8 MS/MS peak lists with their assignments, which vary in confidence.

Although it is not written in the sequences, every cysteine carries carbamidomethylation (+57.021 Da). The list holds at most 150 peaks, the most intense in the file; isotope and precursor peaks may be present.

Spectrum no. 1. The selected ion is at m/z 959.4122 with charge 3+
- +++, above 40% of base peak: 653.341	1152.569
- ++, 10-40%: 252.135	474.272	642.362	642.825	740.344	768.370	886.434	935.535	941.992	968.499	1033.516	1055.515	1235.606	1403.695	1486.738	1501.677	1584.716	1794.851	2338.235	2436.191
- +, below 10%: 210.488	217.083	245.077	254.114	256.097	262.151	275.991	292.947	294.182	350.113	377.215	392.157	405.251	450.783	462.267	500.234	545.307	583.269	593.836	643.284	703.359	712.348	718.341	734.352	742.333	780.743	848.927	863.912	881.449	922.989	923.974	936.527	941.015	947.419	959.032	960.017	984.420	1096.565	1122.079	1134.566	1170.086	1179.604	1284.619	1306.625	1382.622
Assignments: 262.151 (y2 +SR), 653.341 (y5 +PFF), 768.370 (y6 +D), 881.449 (y7 +L), 968.499 (y8 +S), 1055.515 (y9 +S), 1152.569 (y10 +P), 1501.677 (y13 +PAT[+79.9663]), 245.077 (b2 +DE), 984.420 (b9), 1134.566 (y10-H2O), 1235.606 (y11-H3PO4), 1403.695 (y13-H3PO4), 742.333 (y13-H2O++), 1584.716 (y14-H3PO4), 1794.851 (y16-H3PO4), 718.341 (b7-H3PO4), 886.434 (b9-H3PO4), 1096.565 (b11-H3PO4), 217.083 (a2), 350.113 (internal-T[+79.9663]PA), 392.157 (internal-PLT[+79.9663]), 405.251 (internal-PPPL), 500.234 (internal-PSSLD), 643.284 (internal-PPLS[+79.9663]PA)
Suggested sequence: DEPPPLS[+79.9663]PAPLT[+79.9663]PAT[+79.9663]PSSLDPFFSR (90%)

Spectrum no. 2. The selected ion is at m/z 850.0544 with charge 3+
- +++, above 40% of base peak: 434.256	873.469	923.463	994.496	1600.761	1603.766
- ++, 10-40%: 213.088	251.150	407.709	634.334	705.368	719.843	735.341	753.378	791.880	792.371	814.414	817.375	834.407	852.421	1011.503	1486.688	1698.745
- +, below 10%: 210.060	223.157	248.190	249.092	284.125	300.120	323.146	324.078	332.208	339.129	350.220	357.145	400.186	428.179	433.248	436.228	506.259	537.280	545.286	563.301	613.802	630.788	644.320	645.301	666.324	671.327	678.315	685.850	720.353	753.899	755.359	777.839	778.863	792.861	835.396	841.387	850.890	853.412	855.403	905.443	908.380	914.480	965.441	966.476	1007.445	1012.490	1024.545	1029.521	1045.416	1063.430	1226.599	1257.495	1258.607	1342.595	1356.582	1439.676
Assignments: 434.256 (y4), 563.301 (y5 +E), 634.334 (y6 +A), 705.368 (y7 +A), 873.469 (y9 +PA), 1342.595 (y14), 777.839 (y16++ +PD), 323.146 (b4), 436.228 (b5 +L), 537.280 (b6 +T), 666.324 (b7 +E), 852.421 (b9 +SV), 923.463 (b10 +A), 994.496 (b11 +A), 545.286 (y5-H2O), 1029.521 (y11-H3PO4), 735.341 (b8-H2O), 834.407 (b9-H2O), 905.443 (b10-H2O), 213.088 (internal-PD), 223.157 (internal-HL-CO), 251.150 (internal-HL), 284.125 (internal-APD), 300.120 (internal-PDS), 428.179 (internal-PDSGA)
Suggested sequence: GGAHLTESVAAPDSGASS[+79.9663]PAAAEPGEK[+4.0251] (70%); alternatively GGAHLTESVAAPDSGAS[+79.9663]SPAAAEPGEK[+4.0251] (20%)
These differ only in where the modification sits.

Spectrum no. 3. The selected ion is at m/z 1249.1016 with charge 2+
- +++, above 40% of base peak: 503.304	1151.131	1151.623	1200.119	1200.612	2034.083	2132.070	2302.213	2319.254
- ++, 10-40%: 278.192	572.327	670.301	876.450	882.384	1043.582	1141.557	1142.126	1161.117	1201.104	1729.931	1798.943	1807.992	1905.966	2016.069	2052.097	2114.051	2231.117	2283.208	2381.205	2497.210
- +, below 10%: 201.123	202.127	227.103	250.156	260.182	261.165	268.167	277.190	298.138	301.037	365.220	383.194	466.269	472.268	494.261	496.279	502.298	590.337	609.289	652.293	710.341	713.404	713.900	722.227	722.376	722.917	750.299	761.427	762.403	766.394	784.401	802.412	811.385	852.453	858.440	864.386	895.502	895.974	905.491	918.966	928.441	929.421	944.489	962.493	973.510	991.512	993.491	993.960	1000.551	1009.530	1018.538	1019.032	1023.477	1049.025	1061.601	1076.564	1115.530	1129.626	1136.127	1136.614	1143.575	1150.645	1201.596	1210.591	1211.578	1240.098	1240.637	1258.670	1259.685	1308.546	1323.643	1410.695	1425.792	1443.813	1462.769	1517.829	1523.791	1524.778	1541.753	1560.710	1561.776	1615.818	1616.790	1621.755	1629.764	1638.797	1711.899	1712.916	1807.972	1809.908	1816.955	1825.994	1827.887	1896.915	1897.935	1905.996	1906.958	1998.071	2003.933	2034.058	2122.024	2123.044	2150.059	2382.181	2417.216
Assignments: 278.192 (y2 +PR[+6.0201]), 503.304 (y4 +PQ), 670.301 (y5 +S[+79.9663]), 882.384 (y7 +PD), 1141.557 (y9 +PR[+6.0201]), 1308.546 (y10 +S[+79.9663]), 1621.755 (y13 +LSL), 811.385 (y13++), 2003.933 (y17), 1115.530 (y19++ +PE), 268.167 (b3 +APV), 365.220 (b4 +P), 494.261 (b5 +E), 761.427 (b8 +PGL), 876.450 (b9 +D), 1076.564 (b11 +LS), 1615.818 (b15), 1827.887 (b17 +PD), 260.182 (y2-H2O), 261.165 (y2-NH3), 572.327 (y5-H3PO4), 652.293 (y5-H2O), 784.401 (y7-H3PO4), 1043.582 (y9-H3PO4), 1210.591 (y10-H3PO4), 1410.695 (y12-H3PO4), 1523.791 (y13-H3PO4), 1638.797 (y14-H3PO4), 1905.966 (y17-H3PO4), 993.960 (y17-NH3++), 2132.070 (y19-H3PO4), 2231.117 (y20-H3PO4), 250.156 (b3-H2O), 858.440 (b9-H2O), 1258.670 (b13-H3PO4), 1517.829 (b15-H3PO4), 1729.931 (b17-H3PO4), 1809.908 (b17-H2O), 1896.915 (b18-H3PO4), 2122.024 (b20-H3PO4), 466.269 (a5), 1200.119 (parent-H3PO4++), 1240.098 (parent-H2O++), 2497.210 (parent), 201.123 (internal-LS), 227.103 (internal-PE), 383.194 (internal-PGLD), 496.279 (internal-PGLDL), 609.289 (internal-PEPGLD), 1200.612 (parent-H3PO4++ 13C), 1201.104 (parent-H3PO4++ 13C2), 1201.596 (parent-H3PO4++ 13C3), 1906.958 (y17-H3PO4 13C), 2123.044 (b20-H3PO4 13C)
Suggested sequence: APVPEPGLDLSLS[+79.9663]PR[+6.0201]PDS[+79.9663]PQPR[+6.0201] (99%)

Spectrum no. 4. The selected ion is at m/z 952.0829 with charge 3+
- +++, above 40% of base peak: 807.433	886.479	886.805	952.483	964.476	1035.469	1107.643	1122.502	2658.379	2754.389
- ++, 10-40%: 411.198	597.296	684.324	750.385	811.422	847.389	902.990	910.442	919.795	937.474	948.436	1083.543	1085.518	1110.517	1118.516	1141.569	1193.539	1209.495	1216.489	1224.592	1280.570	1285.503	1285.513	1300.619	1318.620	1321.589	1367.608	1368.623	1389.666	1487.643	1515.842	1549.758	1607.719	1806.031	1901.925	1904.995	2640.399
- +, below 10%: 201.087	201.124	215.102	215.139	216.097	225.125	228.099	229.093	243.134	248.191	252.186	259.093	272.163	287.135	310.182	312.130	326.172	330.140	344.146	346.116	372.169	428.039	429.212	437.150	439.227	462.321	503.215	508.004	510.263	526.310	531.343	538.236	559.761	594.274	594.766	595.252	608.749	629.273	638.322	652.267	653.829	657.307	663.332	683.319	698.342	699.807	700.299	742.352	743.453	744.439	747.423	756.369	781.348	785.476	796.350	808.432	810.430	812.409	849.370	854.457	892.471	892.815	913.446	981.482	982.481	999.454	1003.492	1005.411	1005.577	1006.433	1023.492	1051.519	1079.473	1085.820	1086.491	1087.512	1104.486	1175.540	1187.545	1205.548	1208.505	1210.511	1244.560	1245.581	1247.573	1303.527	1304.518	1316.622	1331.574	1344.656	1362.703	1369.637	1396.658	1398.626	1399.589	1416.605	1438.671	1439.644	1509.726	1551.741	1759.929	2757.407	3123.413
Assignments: 310.182 (y2 +ER[+6.0201]), 439.227 (y3 +E), 510.263 (y4 +A), 597.296 (y5 +S), 684.324 (y6 +S), 847.389 (y7 +Y), 948.436 (y8 +T), 1035.469 (y9 +S), 1122.502 (y10 +S), 1193.539 (y11 +A), 1280.570 (y12 +S), 1367.608 (y13 +S), 1321.589 (y25++), 1216.489 (b11), 608.749 (b11++), 1303.527 (b12 +S), 652.267 (b12++), 1416.605 (b13 +L), 1487.643 (b14 +A), 1208.505 (b24++), 1104.486 (y10-H2O), 503.215 (b10-H3PO4++), 1118.516 (b11-H3PO4), 559.761 (b11-H3PO4++), 1205.548 (b12-H3PO4), 1285.513 (b12-H2O), 1318.620 (b13-H3PO4), 699.807 (b13-H2O++), 1389.666 (b14-H3PO4), 272.163 (internal-SLA), 1368.623 (y13 13C), 1369.637 (y13 13C2)
Suggested sequence: DPTDDVHGS[+79.9663]VLSLASSASSTYSSAEER[+6.0201] (80%); alternatively DPT[+79.9663]DDVHGSVLSLASSASSTYSSAEER[+6.0201] (20%)
These differ only in where the modification sits.

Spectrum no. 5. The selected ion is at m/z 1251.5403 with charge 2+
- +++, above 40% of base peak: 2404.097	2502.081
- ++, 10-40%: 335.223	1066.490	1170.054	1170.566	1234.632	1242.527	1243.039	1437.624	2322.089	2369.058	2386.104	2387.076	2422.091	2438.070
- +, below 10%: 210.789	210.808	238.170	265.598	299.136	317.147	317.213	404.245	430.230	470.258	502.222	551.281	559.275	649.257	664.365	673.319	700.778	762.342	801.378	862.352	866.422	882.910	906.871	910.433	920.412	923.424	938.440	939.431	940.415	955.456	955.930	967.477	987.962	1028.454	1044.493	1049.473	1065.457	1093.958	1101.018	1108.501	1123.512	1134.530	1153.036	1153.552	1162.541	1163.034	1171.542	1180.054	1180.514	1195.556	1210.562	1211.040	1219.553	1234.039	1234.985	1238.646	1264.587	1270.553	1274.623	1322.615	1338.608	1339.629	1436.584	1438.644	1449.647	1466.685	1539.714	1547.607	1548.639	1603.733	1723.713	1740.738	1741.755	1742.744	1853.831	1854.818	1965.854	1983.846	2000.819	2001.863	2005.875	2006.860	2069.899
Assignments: 238.170 (y2 +SK[+4.0251]), 335.223 (y3 +P), 502.222 (y4 +S[+79.9663]), 649.257 (y5 +M[+15.9949]), 762.342 (y6 +L), 1065.457 (y9 +TSD), 1436.584 (y13), 317.147 (b3 +STQ), 430.230 (b4 +I), 559.275 (b5 +E), 673.319 (b6 +N), 801.378 (b7 +Q), 938.440 (b8 +H), 1066.490 (b9 +Q), 1123.512 (b10 +G), 1322.615 (b12 +AQ), 1437.624 (b13 +D), 1740.738 (b16 +TSD), 1853.831 (b17 +L), 317.213 (y3-H2O), 404.245 (y4-H3PO4), 551.281 (y5-H3PO4), 664.365 (y6-H3PO4), 866.422 (y8-H3PO4), 967.477 (y9-H3PO4), 1210.562 (y11-H3PO4), 1338.608 (y13-H3PO4), 1466.685 (y14-H3PO4), 1547.607 (y14-NH3), 1603.733 (y15-H3PO4), 906.871 (y16-NH3++), 923.424 (y17-H3PO4++), 987.962 (y18-H3PO4++), 1044.493 (y19-H3PO4++), 1108.501 (y20-H3PO4++), 299.136 (b3-H2O), 920.412 (b8-H2O), 1049.473 (b9-NH3), 1723.713 (b16-NH3), 862.352 (b16-NH3++), 1983.846 (b18-NH3), 2069.899 (b19-H3PO4), 1242.527 (parent-H2O++), 2502.081 (parent), 1243.039 (parent-H2O++ 13C), 1741.755 (b16 13C), 1742.744 (b16 13C2)
Suggested sequence: STQIENQHQGAQDTSDLM[+15.9949]S[+79.9663]PSK[+4.0251] (99%)

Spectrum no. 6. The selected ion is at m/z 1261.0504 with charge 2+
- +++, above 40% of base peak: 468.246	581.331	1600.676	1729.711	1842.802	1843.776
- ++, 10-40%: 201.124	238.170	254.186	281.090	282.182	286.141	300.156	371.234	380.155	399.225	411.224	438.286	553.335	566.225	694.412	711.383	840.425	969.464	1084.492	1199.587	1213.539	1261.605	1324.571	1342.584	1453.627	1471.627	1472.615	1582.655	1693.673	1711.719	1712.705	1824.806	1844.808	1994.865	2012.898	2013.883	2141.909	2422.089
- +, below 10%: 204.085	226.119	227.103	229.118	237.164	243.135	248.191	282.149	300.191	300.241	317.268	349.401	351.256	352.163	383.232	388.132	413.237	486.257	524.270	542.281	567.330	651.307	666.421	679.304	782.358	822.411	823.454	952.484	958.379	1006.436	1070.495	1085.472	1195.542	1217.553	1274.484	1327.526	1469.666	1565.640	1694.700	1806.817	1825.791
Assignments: 238.170 (y2 +SK[+4.0251]), 351.256 (y3 +I), 438.286 (y4 +S), 567.330 (y5 +E), 711.383 (y7 +GS), 840.425 (y8 +E), 969.464 (y9 +E), 1084.492 (y10 +D), 1213.539 (y11 +E), 1342.584 (y12 +E), 1471.627 (y13 +E), 1600.676 (y14 +E), 1729.711 (y15 +E), 1842.802 (y16 +I), 2012.898 (y18 +GI), 281.090 (b2 +S[+79.9663]I), 380.155 (b3 +V), 566.225 (b5 +EG), 679.304 (b6 +I), 822.411 (y8-H2O), 1195.542 (y11-H2O), 1324.571 (y12-H2O), 1453.627 (y13-H2O), 1582.655 (y14-H2O), 1711.719 (y15-H2O), 1824.806 (y16-H2O), 1994.865 (y18-H2O), 282.182 (b3-H3PO4), 411.224 (b4-H3PO4), 468.246 (b5-H3PO4), 581.331 (b6-H3PO4), 694.412 (b7-H3PO4), 823.454 (b8-H3PO4), 352.163 (a3), 201.124 (internal-SI), 229.118 (internal-VE), 243.135 (internal-IE), 286.141 (internal-VEG), 300.156 (internal-EGI), 399.225 (internal-IVEG), 413.237 (internal-EGII)
Suggested sequence: S[+79.9663]IVEGIIEEEEEDEEGSESISK[+4.0251] (99%)

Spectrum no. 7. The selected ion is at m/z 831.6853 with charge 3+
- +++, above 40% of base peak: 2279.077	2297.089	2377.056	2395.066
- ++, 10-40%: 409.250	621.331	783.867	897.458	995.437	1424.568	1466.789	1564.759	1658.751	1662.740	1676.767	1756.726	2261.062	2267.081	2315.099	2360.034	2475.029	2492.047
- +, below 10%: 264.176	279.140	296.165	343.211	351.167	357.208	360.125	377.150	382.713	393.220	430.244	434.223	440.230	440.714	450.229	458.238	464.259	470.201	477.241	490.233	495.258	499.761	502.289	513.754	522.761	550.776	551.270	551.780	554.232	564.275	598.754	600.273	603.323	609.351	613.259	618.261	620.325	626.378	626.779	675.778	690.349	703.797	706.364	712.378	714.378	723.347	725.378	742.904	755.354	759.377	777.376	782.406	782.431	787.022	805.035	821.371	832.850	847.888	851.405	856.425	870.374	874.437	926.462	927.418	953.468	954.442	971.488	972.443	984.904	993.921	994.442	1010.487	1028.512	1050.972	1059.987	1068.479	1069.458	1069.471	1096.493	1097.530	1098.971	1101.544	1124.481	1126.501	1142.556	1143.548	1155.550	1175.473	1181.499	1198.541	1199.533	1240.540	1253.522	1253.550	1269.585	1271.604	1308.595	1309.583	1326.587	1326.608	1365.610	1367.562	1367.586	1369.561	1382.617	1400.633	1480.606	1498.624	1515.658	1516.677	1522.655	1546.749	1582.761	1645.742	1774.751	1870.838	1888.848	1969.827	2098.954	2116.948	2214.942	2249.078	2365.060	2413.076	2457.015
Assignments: 296.165 (y2 +DR[+6.0201]), 409.250 (y3 +L), 621.331 (y5 +PD), 1069.471 (y9), 1126.501 (y10 +G), 1240.540 (y11 +N), 1498.624 (y13 +EE), 264.176 (b2 +R[+6.0201]T), 393.220 (b3 +E), 464.259 (b4 +A), 626.378 (b5 +R[+6.0201]), 357.208 (b6++ +S), 440.714 (b7++ +S[+79.9663]), 995.437 (b8 +D), 1124.481 (b9 +E), 1253.522 (b10 +E), 1367.562 (b11 +N), 279.140 (y2-NH3), 603.323 (y5-H2O), 690.349 (y6-H3PO4), 777.376 (y7-H3PO4), 874.437 (y8-H3PO4), 971.488 (y9-H3PO4), 1028.512 (y10-H3PO4), 1142.556 (y11-H3PO4), 1271.604 (y12-H3PO4), 1400.633 (y13-H3PO4), 1480.606 (y13-H2O), 1515.658 (y14-H3PO4), 609.351 (b5-NH3), 782.431 (b7-H3PO4), 897.458 (b8-H3PO4), 513.754 (b9-H3PO4++), 554.232 (b9-NH3++), 1155.550 (b10-H3PO4), 618.261 (b10-H2O++), 1269.585 (b11-H3PO4), 675.778 (b11-NH3++), 1326.608 (b12-H3PO4), 703.797 (b12-H2O++), 1774.751 (b16-H3PO4), 993.921 (b18-H3PO4++), 2214.942 (b20-H3PO4)
Suggested sequence: R[+6.0201]TEAR[+6.0201]SS[+79.9663]DEENGPPSS[+79.9663]PDLDR[+6.0201] (40%); alternatively R[+6.0201]TEAR[+6.0201]S[+79.9663]SDEENGPPSS[+79.9663]PDLDR[+6.0201] (40%); alternatively R[+6.0201]TEAR[+6.0201]SS[+79.9663]DEENGPPS[+79.9663]SPDLDR[+6.0201] (5%); alternatively R[+6.0201]TEAR[+6.0201]S[+79.9663]SDEENGPPS[+79.9663]SPDLDR[+6.0201] (5%)
These differ only in where the modification sits.

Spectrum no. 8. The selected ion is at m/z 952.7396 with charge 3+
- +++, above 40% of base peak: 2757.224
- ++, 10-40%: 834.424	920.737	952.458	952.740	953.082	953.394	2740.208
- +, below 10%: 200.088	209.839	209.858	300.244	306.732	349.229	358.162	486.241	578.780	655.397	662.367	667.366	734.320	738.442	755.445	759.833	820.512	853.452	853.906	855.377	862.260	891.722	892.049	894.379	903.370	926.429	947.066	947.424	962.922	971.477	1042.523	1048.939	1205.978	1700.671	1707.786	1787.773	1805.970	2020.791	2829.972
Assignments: 349.229 (y3 +PAR[+6.0201]), 662.367 (y6 +ANQ), 834.424 (y8 +GD), 971.477 (y9 +H), 486.241 (y9++), 1042.523 (y10 +A), 578.780 (y11++ +N), 759.833 (y14++ +SCD), 2020.791 (y18), 655.397 (b5), 1700.671 (b13), 738.442 (b6-H3PO4), 853.452 (b7-H3PO4), 1787.773 (b15-H3PO4), 894.379 (b15-H3PO4++), 962.922 (b16-H3PO4++), 1048.939 (b18-H3PO4++), 947.066 (parent-NH3+++), 952.740 (parent+++), 953.082 (parent+++ 13C)
Suggested sequence: LHR[+6.0201]IET[+79.9663]DEEESCDNAHGDANQPAR[+6.0201] (85%)

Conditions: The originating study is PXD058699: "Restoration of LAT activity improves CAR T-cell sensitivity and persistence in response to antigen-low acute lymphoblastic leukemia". Organism of origin: Homo sapiens. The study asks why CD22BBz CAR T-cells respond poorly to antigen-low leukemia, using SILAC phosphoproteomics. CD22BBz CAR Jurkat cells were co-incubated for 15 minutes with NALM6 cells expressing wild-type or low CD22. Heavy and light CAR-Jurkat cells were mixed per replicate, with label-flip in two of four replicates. Enzyme: trypsin. The data come from Q Exactive HF-X. Note that fragments of known charge are reported as if singly charged.